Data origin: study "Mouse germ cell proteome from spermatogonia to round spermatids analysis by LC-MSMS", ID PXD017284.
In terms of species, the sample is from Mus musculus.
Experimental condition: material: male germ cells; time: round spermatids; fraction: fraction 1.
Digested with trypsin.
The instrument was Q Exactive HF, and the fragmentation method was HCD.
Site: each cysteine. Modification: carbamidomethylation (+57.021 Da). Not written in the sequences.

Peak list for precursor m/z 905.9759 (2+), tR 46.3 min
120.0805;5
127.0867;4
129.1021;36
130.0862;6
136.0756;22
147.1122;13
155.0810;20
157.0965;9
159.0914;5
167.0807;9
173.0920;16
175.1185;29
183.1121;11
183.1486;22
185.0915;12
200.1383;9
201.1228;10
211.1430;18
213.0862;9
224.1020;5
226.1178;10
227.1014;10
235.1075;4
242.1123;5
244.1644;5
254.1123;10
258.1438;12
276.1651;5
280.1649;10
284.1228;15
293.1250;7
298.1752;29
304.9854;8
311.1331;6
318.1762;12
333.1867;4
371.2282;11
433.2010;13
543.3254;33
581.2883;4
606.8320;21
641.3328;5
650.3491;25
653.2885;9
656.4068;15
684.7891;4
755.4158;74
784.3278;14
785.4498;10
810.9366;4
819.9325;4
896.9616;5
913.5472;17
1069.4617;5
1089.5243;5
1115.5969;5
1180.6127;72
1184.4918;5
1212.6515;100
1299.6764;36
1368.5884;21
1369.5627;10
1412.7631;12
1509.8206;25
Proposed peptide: ATEPLSPSDKELPLASR (confident)
Molecular formula: C78H131N21O28 | Theoretical neutral mass: 1809.9472 Da | Source protein: ATP-dependent RNA helicase SUPV3L1, mitochondrial (Supv3l1, Q80YD1) | Location: 720-736 | Observed mass: 1809.937 Da | Stretches of unproven order: A1-T2, S8-D9, P13-L14, A15-S16
Fragment matches:
175.1185 y1 +R
333.1867 y3 +AS
543.3254 y5 +PL
656.4068 y6 +L
785.4498 y7 +E
913.5472 y8 +K
1115.5969 y10 +SD
1212.6515 y11 +P
606.8320 y11(2+)
1299.6764 y12 +S
650.3491 y12(2+)
1412.7631 y13 +L
1509.8206 y14 +P
755.4158 y14(2+)
819.9325 y15(2+) +E
173.0920 b2 +AT
641.3328 y12-18(2+)
810.9366 y15-18(2+)
155.0810 b2-18
284.1228 b3-18
581.2883 b6-18
896.9616 precursor-18(2+)
157.0965 internal SP-28
167.0807 internal SP-18
183.1121 internal LS-18
183.1486 internal PL-28
185.0915 internal SP
201.1228 internal LS
211.1430 internal PL
227.1014 internal EP
258.1438 internal KE
280.1649 internal PLS-18
298.1752 internal PLS
371.2282 internal KEL